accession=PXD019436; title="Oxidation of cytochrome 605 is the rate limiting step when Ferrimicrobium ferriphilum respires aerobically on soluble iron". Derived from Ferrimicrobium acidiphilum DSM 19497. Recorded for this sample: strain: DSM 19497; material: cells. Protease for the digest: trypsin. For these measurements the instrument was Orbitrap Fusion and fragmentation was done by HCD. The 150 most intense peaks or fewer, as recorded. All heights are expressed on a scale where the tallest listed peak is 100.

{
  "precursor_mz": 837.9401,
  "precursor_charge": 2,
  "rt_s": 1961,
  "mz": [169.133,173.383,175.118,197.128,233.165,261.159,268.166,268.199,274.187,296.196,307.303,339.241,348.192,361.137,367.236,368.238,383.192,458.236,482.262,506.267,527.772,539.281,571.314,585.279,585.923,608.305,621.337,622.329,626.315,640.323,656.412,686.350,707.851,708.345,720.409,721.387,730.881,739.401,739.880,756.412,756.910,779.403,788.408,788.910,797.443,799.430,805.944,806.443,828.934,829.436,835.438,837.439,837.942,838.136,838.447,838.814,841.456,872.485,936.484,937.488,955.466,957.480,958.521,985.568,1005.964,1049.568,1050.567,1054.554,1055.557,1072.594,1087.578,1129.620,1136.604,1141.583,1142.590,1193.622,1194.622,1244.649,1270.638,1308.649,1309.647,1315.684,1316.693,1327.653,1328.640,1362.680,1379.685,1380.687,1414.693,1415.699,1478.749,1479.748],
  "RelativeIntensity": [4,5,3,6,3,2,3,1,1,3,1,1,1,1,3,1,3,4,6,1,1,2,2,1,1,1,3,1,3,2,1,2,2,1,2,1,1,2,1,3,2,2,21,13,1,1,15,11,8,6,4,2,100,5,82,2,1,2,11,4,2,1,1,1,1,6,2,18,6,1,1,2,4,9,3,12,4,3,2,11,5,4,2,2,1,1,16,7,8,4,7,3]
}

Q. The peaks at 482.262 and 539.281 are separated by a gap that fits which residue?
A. The gap comes to 57.019. The residue that fits is glycine (G), residue mass 57.021.

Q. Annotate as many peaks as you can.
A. precursor^2 = 837.942; precursor^2 iso1 = 838.447; y15^2 = 788.408; b11 = 1054.554; y13 = 1379.685; precursor-CH4SO^2 = 805.944; y15^2 iso1 = 788.910; y11 = 1193.622; precursor-CH4SO^2 iso1 = 806.443; y8 = 936.484; y12 = 1308.649; precursor-H2O^2 = 828.934; y13 iso1 = 1380.687; y14 = 1478.749; b2 = 197.128; b5 = 482.262; y9 = 1049.568; b11 iso1 = 1055.557; precursor-H2O^2 iso1 = 829.436; y12 iso1 = 1309.647; y11 iso1 = 1194.622; y10 = 1136.604; y7 = 835.438; a2 = 169.133; y8 iso1 = 937.488; y13-CH4SO = 1315.684; y1 = 175.118; int PVAD = 383.192; y5 = 621.337; y14 iso1 = 1479.748; int PVA = 268.166; b3 = 296.196; b4 = 367.236; y15-CH4SO^2 = 756.412; b7 = 626.315; y12-CH4SO = 1244.649; y8-CH4SO = 872.485; y13-CH4SO iso1 = 1316.693; y6 = 720.409; b10 = 955.466; y15-H2O^2 = 779.403; y15-CH4SO^2 iso1 = 756.910; y11-CH4SO = 1129.620; y9 iso1 = 1050.567; b6 = 539.281; b8 = 739.401; a4 = 339.241; y9-CH4SO = 985.568; b7-H2O = 608.305; b4 iso1 = 368.238; y14^2 = 739.880; y6-CH4SO = 656.412; b8-H2O = 721.387; y10-CH4SO = 1072.594; a3 = 268.199; y2 = 274.187; y14-H2O^2 = 730.881

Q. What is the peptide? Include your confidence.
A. VPVADGSLTDVTM(+15.99)VVR (prob. 99%)
Apparently also in the isolation window: FLSGESPSALDLPADR (2+), giving b2 = 261.159; b3 = 348.192; y4 = 458.236; y6 = 686.350; y7 = 799.430; y11 = 1141.583; y12 = 1270.638; y13 = 1327.653